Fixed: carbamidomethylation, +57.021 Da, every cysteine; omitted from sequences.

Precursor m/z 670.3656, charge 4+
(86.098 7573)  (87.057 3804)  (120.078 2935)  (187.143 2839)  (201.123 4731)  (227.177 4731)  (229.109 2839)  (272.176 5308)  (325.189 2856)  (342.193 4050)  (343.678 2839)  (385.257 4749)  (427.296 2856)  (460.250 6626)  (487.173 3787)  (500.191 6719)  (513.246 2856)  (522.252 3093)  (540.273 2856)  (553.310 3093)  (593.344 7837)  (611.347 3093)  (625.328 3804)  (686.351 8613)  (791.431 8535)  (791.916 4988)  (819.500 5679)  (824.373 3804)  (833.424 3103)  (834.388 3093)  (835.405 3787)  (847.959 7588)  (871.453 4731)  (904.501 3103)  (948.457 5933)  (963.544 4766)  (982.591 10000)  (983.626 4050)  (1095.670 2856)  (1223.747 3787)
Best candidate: LLDLSSNQLIDENQLYLIAHLPR (90%)
Molecular formula: C120H196N32O37 | Matched intensity: 45% | Cleavages seen: 10 of 22 | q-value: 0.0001 | Source protein: Tubulin-specific chaperone E (TBCE, Q15813) | Residues: 256-278 | Taxon: Homo sapiens
Peak annotations:
- 86.098: L/I immonium
- 87.057: N immonium
- 201.123: LS internal
- 227.177: b2+
- 272.176: y2+
- 385.257: y3+
- 593.344: y5+
- 611.347: b6-H2O+
- 791.431: y13++
- 847.959: y14++
- 871.453: b8+
- 904.501: y15++
- 982.591: y8+
- 1095.670: y9+
- 1223.747: y10+

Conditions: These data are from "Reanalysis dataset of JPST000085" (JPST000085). Taxonomy: Homo sapiens. The digesting enzyme was trypsin. MS instrument: TripleTOF 5600.